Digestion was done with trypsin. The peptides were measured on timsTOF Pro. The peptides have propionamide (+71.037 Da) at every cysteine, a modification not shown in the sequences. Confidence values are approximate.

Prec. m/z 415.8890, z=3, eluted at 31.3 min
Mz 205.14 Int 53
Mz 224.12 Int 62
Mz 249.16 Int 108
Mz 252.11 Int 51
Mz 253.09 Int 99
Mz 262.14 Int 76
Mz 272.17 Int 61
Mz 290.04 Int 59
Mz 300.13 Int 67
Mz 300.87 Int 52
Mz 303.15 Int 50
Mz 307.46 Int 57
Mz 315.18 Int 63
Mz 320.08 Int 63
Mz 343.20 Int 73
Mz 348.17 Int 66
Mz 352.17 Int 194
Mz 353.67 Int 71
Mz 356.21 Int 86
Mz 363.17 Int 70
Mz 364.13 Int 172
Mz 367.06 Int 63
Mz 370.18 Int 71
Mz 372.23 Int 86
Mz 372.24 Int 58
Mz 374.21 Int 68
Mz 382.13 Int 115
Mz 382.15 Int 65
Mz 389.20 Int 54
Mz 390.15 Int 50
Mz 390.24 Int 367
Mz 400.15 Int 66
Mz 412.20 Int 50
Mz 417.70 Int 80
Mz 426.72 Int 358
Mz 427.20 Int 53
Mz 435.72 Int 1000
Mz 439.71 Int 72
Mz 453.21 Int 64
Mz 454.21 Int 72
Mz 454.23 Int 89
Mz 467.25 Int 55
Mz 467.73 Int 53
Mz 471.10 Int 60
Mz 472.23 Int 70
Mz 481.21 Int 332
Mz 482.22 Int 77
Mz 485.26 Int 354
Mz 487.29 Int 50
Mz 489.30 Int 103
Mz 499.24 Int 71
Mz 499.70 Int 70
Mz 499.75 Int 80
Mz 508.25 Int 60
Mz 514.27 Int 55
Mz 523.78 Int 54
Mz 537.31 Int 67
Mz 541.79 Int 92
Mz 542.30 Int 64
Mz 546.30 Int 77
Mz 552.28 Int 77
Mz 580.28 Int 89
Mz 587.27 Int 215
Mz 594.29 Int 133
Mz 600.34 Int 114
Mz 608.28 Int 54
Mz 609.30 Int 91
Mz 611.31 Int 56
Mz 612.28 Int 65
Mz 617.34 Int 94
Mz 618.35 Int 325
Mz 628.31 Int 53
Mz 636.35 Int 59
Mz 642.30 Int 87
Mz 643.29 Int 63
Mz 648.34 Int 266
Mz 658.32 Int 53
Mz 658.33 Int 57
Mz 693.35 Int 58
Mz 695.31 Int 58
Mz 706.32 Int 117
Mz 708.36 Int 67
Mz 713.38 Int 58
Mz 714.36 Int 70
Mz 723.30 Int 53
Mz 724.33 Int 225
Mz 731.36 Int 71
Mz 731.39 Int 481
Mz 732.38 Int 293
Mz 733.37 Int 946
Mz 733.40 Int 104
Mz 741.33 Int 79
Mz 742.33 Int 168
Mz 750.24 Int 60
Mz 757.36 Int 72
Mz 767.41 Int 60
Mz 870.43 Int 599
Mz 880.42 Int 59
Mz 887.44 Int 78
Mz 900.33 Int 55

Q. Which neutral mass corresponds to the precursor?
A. 1244.645 Da = 3 × (m/z − 1.00728).

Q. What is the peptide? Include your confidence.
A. YIVHDEVKDK, near certain, 99%

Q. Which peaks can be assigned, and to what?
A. y(7)++ (435.72); y(6)+ (733.37); y(7)+ (870.43); y(3)+ (390.24); y(7)-H2O++ (426.72); y(8)++ (485.26); VHDE internal (481.21); y(5)+ (618.35); HDE-H2O internal (364.13); HDE internal (382.13); y(5)-H2O+ (600.34); a(2)+ (249.16); y(4)+ (489.30); y(9)++ (541.79); y(3)-H2O+ (372.23); y(2)+ (262.14); b(6)+ (757.36); y(7)-NH3++ (427.20); b(5)+ (628.31)

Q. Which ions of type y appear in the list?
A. y2, y3, y4, y5, y6, y7, y8 and y9.